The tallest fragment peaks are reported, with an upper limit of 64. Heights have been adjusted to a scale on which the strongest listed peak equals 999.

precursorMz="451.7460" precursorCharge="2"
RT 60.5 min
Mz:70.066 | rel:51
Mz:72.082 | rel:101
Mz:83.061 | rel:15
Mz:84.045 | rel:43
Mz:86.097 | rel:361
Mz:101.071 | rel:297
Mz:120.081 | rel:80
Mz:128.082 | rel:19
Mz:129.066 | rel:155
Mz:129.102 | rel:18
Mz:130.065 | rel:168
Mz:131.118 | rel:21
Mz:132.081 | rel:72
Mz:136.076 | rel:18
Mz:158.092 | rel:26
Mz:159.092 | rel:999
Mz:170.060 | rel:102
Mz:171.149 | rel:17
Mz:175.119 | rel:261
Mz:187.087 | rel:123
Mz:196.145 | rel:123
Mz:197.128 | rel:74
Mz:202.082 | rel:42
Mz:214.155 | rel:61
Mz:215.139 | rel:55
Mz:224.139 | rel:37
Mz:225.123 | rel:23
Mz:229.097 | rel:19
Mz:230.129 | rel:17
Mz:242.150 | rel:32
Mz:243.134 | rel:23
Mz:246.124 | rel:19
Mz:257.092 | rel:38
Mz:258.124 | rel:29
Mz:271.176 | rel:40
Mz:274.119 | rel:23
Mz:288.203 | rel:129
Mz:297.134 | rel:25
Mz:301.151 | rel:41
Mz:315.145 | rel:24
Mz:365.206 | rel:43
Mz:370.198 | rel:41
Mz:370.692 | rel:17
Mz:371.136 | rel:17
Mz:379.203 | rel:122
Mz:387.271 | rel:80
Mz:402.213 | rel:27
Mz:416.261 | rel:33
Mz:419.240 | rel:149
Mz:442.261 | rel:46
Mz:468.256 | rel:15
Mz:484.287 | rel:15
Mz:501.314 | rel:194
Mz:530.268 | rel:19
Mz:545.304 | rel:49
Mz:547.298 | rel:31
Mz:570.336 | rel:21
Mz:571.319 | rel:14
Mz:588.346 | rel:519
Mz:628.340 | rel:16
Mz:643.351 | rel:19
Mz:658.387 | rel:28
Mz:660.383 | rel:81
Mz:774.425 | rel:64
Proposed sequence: GAWSNVLR
Certainty: 65%
Other possibilities: GAWSNVIR (prob. 35%)
Measured neutral mass: 901.477 Da
Assigned peaks, assuming the first:
72.082,imm(V)
86.097,imm(L/I)
101.071,a2
129.066,b2
158.092,y1-NH3
159.092,imm(W)
175.119,y1
202.082,int. SN
230.129,int. AW-CO
246.124,int. WS-CO
258.124,int. AW
271.176,y2-NH3
274.119,int. WS
288.203,y2
297.134,b3-H2O
301.151,int. SNV
315.145,b3
379.203,y6-NH3^2
387.271,y3
484.287,y4-NH3
501.314,y4
570.336,y5-H2O
571.319,y5-NH3
588.346,y5
774.425,y6

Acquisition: The sample material stems from Dicentrarchus labrax. Recorded for this sample: material: liver; time: 85 days of feeding. enzyme=trypsin. Tandem mass spectra were obtained on Q Exactive.